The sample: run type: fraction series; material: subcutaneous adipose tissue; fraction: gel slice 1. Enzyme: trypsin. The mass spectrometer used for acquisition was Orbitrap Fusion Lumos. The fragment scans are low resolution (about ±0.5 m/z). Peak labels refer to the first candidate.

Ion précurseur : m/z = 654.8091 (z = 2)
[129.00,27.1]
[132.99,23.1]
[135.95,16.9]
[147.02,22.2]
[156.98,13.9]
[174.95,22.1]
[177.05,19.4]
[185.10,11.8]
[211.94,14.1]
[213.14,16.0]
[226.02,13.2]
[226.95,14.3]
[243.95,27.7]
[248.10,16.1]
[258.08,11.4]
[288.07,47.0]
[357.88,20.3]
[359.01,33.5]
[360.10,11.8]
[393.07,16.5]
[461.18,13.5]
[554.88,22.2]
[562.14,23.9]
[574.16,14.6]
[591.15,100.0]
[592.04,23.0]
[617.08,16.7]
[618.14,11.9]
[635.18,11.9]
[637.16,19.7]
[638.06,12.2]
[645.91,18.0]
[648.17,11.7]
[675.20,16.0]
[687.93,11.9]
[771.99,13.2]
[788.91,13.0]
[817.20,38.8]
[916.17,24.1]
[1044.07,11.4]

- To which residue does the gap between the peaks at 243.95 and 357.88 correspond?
  Observed 113.93, residue mass 114.04, matched to asparagine (N).

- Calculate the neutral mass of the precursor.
  Neutral mass: 1307.604 Da; formula: (m/z − 1.00728) × 2.

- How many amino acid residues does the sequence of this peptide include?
  It contains 11 residues.

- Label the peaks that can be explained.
  147.02 is y1 +K, 562.14 is y5, 675.20 is y6 +L, 243.95 is b2 +DQ, 357.88 is b3 +N, 129.00 is y1-H2O, 258.08 is y2-NH3, 226.02 is b2-H2O, 226.95 is b2-NH3, 617.08 is b5-NH3, 817.20 is b7-NH3, 645.91 is p-H2O^2+

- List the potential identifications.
  DQNEM(ox)LSSLQK
Estimated confidence: 99%

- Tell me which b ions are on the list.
  b2 and b3.

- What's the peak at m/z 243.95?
  That peak, m/z 243.95, is b2: the first 2 residues (DQ), charge 1+.

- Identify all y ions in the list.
  y1, y5 and y6.

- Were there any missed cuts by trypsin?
  Missed cleavages: none.